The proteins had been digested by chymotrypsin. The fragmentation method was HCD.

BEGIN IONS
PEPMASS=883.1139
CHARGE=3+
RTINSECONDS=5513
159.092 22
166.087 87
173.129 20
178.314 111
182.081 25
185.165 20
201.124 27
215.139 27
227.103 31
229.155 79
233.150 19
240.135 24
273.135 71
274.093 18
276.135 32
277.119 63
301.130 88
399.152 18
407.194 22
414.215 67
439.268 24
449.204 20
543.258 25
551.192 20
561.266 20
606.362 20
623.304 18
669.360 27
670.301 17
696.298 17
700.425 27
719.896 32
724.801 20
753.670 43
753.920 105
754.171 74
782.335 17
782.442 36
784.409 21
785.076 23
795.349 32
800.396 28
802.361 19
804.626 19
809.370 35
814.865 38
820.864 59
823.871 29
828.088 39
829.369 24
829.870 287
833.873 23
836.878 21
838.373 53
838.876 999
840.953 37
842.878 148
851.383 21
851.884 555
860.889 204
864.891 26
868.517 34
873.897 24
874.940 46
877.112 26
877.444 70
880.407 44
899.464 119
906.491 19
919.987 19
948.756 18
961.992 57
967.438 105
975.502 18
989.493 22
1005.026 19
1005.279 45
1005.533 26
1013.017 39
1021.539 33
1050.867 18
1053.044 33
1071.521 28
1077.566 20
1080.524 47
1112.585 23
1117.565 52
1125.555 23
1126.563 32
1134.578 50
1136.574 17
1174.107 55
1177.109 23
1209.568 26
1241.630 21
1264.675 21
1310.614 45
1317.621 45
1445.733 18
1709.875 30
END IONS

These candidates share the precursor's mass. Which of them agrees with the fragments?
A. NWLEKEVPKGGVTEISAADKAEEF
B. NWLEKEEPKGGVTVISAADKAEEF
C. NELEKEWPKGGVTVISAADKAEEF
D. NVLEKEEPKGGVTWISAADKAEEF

Answer: A

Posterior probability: 99%
Peak annotations: 159.092: immonium W, 166.087: y1, 273.135: a2, 277.119: y2-H2O, 301.130: b2, 414.215: b3, 439.268: internal PKGGV, 543.258: b4, 623.304: y5, 669.360: b12++, 719.896: b13++, 784.409: b14++, 800.396: b6, 809.370: y7, 840.953: b15++, 874.940: y17++, 877.112: p-H2O+++, 877.444: p-NH3+++, 880.407: y8, 899.464: b7, 919.987: b17++, 967.438: y9, 1013.017: b19++, 1053.044: y20++, 1080.524: y10, 1112.585: b21++, 1117.565: y21++, 1174.107: y22++, 1177.109: b22++, 1209.568: y11, 1241.630: b23++, 1310.614: y12